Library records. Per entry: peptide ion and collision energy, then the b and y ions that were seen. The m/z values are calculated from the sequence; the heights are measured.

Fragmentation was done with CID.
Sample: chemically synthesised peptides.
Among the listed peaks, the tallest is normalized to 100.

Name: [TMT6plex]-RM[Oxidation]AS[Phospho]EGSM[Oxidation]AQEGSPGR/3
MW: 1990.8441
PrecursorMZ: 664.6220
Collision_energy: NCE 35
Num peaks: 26
267.1570 1 b2^2+
329.1932 7 y3
416.2252 2 y4
450.6960 1 b5^2+
473.2467 12 y5
474.7138 7 y9^2+
479.2068 3 b6^2+
518.2299 2 y10^2+
522.7228 2 b7^2+
596.2405 3 b8^2+
602.2892 10 y6
611.2618 100 y12^2+
631.7590 4 b9^2+
695.7883 7 b10^2+
730.3478 5 y7
760.3096 7 b11^2+
788.8204 1 b12^2+
801.3849 7 y8
803.7973 1 y15^2+
832.3364 3 b13^2+
900.3848 1 b5
909.3735 2 b15^2+
948.4203 2 y9
1035.4524 1 y10
1092.4739 2 y11
1221.5165 1 y12

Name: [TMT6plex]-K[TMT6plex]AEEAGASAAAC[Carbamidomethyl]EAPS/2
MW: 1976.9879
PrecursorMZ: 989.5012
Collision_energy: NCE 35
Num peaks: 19
587.4281 2 b1
601.8427 3 b8^2+
637.3613 4 b9^2+
672.8798 8 b10^2+
708.3984 10 b11^2+
787.5078 8 b3
788.4137 11 b12^2+
852.9350 47 b13^2+
888.4536 100 b14^2+
916.5504 6 b4
936.9799 6 b15^2+
1044.6090 2 b6
1115.6461 3 b7
1202.6781 2 b8
1273.7152 3 b9
1344.7523 4 b10
1415.7894 5 b11
1704.8627 1 b13
1775.8998 2 b14

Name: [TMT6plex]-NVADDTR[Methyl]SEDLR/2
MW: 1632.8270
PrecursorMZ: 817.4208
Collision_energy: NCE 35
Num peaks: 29
288.2030 56 y2
344.2131 3 b1
403.2299 5 y3
443.2816 5 b2
445.7382 2 y7^2+
503.2516 2 y8^2+
514.3187 12 b3
532.2725 4 y4
551.7881 2 b8^2+
560.7651 5 y9^2+
596.2836 2 y10^2+
616.3094 8 b9^2+
619.3046 3 y5
629.3456 39 b4
645.8179 5 y11^2+
673.8229 15 b10^2+
730.3649 12 b11^2+
744.3726 58 b5
789.4213 22 y6
890.4690 35 y7
1005.4960 25 y8
1015.5370 5 b7
1102.5690 2 b8
1120.5229 6 y9
1191.5601 1 y10
1231.6116 7 b9
1290.6284 2 y11
1346.6385 100 b10
1459.7227 5 b11

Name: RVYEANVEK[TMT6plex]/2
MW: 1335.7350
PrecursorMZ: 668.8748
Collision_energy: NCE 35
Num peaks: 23
256.1768 4 b2
359.7185 4 y4^2+
367.1850 7 b6^2+
376.2757 89 y1
395.2370 4 y5^2+
416.7192 7 b7^2+
419.2401 7 b3
459.7583 9 y6^2+
481.2405 9 b8^2+
505.3183 29 y2
541.2900 9 y7^2+
548.2827 84 b4
590.8242 89 y8^2+
604.3867 36 y3
619.3198 29 b5
718.4297 27 y4
733.3628 13 b6
789.4668 100 y5
832.4312 16 b7
918.5094 9 y6
961.4738 80 b8
1081.5728 16 y7
1180.6411 82 y8